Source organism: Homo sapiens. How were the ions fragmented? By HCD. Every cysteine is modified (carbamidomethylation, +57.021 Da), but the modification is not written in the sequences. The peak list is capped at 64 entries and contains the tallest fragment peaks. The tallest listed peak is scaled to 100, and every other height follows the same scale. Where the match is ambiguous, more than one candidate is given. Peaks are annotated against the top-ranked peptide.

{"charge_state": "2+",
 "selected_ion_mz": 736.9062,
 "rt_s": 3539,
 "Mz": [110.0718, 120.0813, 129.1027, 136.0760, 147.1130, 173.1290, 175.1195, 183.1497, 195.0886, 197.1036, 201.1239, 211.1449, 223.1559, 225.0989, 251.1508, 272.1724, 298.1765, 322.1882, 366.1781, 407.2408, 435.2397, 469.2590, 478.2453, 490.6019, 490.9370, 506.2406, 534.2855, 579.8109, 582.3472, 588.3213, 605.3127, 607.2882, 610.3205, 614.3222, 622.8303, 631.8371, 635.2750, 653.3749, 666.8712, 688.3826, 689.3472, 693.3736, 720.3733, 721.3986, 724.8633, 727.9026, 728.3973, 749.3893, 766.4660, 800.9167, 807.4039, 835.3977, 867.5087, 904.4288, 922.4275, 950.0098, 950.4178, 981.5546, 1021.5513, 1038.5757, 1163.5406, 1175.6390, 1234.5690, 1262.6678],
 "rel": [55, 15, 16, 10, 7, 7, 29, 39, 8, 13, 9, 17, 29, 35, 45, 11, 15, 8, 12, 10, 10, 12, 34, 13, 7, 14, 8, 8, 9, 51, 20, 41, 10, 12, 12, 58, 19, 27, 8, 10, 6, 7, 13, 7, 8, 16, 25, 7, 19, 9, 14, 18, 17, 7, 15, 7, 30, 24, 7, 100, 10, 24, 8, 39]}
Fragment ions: 110.0718 (H immonium), 120.0813 (F immonium), 173.1290 (int. IS-28), 175.1195 (y1), 183.1497 (a2), 195.0886 (int. HG), 197.1036 (int. SH-28), 201.1239 (int. IS), 211.1449 (b2), 225.0989 (int. SH), 298.1765 (b3), 322.1882 (y2), 407.2408 (a4), 435.2397 (b4), 469.2590 (y3), 579.8109 (y10-17(2+)), 582.3472 (y4), 588.3213 (y10(2+)), 622.8303 (y11-18(2+)), 631.8371 (y11(2+)), 653.3749 (y5), 688.3826 (y12(2+)), 727.9026 (precursor-18(2+)), 728.3973 (precursor-17(2+)), 766.4660 (y6), 867.5087 (y7), 981.5546 (y8), 1021.5513 (y9-17), 1038.5757 (y9), 1175.6390 (y10), 1262.6678 (y11)
What it could be:
#1 PISHGNTIALFFR (99%)
Formula: C69H105N19O17 | Monoisotopic mass: 1471.7936 Da | Mass error: +2.9 ppm | Bonds covered: 12 of 12 | Source protein: Ribosome quality control complex subunit TCF25 (TCF25, Q9BQ70) | Location: 603-615 | Taxon: Homo sapiens | Observed mass: 1471.798 Da | Stretches of unproven order: none